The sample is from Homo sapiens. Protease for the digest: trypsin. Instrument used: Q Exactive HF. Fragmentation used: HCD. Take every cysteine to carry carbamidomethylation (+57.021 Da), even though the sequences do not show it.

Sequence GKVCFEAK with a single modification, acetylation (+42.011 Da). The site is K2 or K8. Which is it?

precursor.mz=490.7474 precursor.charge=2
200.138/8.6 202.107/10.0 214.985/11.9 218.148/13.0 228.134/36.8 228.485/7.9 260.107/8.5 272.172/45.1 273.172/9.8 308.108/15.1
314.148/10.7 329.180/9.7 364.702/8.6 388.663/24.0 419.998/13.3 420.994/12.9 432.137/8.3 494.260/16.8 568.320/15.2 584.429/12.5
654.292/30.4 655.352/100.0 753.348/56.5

b2 at 228.134, y5 at 654.292 and y6 at 753.348 will fit K2 but will not fit K8. Result: site K2, GK(ac)VCFEAK.

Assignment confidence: very high, 98%
Interpreted peaks: y6 753.348, b2 228.134, y5 654.292, y4 494.260, y2 218.148, y3-18 329.180, a2 200.138